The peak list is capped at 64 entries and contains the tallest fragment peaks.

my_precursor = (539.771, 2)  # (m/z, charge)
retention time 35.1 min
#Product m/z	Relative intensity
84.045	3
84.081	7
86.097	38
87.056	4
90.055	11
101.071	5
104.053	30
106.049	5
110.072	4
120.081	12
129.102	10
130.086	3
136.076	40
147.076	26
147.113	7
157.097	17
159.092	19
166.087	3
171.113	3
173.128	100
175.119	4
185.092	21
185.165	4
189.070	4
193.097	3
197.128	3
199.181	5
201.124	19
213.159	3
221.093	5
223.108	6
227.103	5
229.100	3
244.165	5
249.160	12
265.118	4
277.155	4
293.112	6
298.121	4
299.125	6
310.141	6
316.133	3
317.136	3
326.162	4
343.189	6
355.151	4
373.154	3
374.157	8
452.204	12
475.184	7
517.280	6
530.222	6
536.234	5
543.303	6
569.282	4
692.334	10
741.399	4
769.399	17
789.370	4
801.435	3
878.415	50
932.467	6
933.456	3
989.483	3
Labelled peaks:
y1 90.055
y2 147.076
y3 310.141
y5 536.234
y6 692.334
y7 878.415
b2 201.124
b4 543.303
b6 769.399
b7 932.467
b8 989.483
a2 173.128
a6 741.399
internal-YG-CO 193.097
internal-YG 221.093
internal-PE 227.103
internal-EY-CO 265.118
internal-EY 293.112
internal-WR 343.189
internal-WRPE 569.282
immonium E-H2O 84.045
immonium L/I 86.097
immonium Y 136.076
immonium W 159.092
Possible sequences:
1. SLWRPEYGA (very strong)
PTMs: none
Elemental formula: C50H71N13O14
Calculated monoisotopic mass: 1077.5243 Da
Share of listed intensity explained: 61%
Backbone bonds with an ion: 6 of 8
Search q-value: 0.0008

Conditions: The sample originates from Psylliodes chrysocephalus. Sample conditions: material: whole body, adult females (pool of 4). Enzyme used for proteolysis: trypsin. MS/MS on Q Exactive, fragmentation by HCD.